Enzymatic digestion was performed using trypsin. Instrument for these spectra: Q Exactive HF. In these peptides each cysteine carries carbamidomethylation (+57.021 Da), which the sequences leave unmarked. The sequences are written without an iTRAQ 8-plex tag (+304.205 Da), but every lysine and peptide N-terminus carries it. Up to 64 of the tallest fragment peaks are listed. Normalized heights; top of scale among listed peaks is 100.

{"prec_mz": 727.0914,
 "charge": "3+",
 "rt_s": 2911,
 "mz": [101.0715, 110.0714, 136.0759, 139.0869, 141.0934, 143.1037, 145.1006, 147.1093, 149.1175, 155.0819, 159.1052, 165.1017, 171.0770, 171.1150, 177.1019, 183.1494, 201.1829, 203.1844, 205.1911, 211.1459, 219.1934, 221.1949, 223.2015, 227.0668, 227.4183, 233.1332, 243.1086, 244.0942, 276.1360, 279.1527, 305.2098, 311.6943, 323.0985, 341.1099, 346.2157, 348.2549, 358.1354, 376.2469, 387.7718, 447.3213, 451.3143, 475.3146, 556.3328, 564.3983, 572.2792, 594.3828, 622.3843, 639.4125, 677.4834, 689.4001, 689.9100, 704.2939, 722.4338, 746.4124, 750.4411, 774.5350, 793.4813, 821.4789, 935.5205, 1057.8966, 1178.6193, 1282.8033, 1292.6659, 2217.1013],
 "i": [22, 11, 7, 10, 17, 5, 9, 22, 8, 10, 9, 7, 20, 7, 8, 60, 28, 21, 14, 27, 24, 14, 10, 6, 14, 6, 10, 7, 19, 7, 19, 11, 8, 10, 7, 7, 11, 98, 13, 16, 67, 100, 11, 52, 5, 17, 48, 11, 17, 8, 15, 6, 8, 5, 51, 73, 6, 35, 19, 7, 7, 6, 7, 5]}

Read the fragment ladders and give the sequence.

The 3+ precursor at m/z 727.0914 corresponds to a neutral mass of 2178.252 Da.

The y-ion series, read from the C-terminus, with a start of 19.018 (water plus a proton):
y1 451.3143: +432.2965 = K(+304.21)
y2 564.3983: +113.0840 = L/I
y3 677.4834: +113.0851 = L/I
y4 774.5350: +97.0516 = P
Interval from the last y ion to the full peptide (MH+): 1404.72 = residues not identified by this step

The b series is read from the N-terminus and starts from a proton (1.007):
b1 376.2469: +375.2396 = A with the terminal +304.21
b2 475.3146: +99.0677 = V
b3 622.3843: +147.0697 = F
b4 750.4411: +128.0568 = Q
b5 821.4789: +71.0378 = A
b6 935.5205: +114.0416 = N

Joining the ladders at b 935.5205 and y 774.5350: 470.21 = residues not identified by this step

Reading, N- to C-terminus: AVFQAN<gap 470.21>PLLK (unresolved stretches are given as masses). L stands for leucine or isoleucine, which have the same mass.

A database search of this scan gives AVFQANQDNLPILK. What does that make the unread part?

Gap 470.21 -> QDNL (470.213)
Calculated mass 2178.262 Da; observed 2178.252 Da.

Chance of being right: 99%
Peak annotations: 101.0715 (immonium Q), 243.1086 (int NQ), 305.2098 (cleaved tag), 348.2549 (a1), 358.1354 (int NQD), 376.2469 (b1), 387.7718 (y4²⁺), 447.3213 (a2), 451.3143 (y1), 475.3146 (b2), 564.3983 (y2), 594.3828 (a3), 622.3843 (b3), 677.4834 (y3), 750.4411 (b4), 774.5350 (y4), 793.4813 (a5), 821.4789 (b5), 935.5205 (b6)